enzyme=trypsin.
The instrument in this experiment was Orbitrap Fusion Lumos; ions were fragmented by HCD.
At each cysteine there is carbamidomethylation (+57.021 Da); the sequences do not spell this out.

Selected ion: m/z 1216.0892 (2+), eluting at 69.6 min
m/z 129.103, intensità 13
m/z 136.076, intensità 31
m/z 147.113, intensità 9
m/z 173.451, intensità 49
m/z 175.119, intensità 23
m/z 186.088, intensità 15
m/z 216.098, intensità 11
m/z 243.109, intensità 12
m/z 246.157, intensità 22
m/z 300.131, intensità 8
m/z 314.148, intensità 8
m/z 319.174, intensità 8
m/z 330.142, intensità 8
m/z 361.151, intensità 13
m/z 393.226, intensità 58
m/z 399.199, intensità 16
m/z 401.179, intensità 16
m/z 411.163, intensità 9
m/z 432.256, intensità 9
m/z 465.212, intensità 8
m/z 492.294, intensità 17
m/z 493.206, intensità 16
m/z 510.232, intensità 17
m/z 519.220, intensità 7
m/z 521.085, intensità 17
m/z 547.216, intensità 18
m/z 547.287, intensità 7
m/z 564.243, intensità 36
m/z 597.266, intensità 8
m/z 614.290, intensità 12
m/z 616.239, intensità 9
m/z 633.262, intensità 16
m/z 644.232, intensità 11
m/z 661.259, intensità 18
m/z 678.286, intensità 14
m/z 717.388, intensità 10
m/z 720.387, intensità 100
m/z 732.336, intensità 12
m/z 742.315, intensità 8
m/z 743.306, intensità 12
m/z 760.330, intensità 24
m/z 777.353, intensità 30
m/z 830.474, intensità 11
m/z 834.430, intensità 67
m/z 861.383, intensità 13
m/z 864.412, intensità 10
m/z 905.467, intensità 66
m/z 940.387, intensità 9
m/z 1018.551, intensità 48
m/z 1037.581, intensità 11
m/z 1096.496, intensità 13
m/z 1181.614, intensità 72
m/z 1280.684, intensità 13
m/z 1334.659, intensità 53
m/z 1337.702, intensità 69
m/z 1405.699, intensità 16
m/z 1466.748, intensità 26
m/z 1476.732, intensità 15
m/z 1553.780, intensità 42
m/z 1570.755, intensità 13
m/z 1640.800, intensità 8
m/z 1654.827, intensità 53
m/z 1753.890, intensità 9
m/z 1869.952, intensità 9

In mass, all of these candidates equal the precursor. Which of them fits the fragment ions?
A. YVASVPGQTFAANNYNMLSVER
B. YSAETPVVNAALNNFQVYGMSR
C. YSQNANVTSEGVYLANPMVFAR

Choice C (YSQNANVTSEGVYLANPMVFAR).

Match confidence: very strong, 99%
Annotation: 136.076: Y immonium; 175.119: y(1); 186.088: int. NA; 216.098: int. SQ; 243.109: int. QN; 246.157: y(2); 300.131: int. NAN; 314.148: int. QNA; 330.142: int. SQN; 361.151: b(3)-H2O; 393.226: y(3); 399.199: int. NANV; 401.179: int. SQNA; 465.212: a(4); 492.294: y(4); 493.206: b(4); 547.216: b(5)-NH3; 564.243: b(5); 661.259: b(6)-NH3; 678.286: b(6); 720.387: y(6); 760.330: b(7)-NH3; 777.353: b(7); 834.430: y(7); 861.383: b(8)-NH3; 905.467: y(8); 1018.551: y(9); 1181.614: y(10); 1280.684: y(11); 1337.702: y(12); 1466.748: y(13); 1553.780: y(14); 1654.827: y(15); 1753.890: y(16)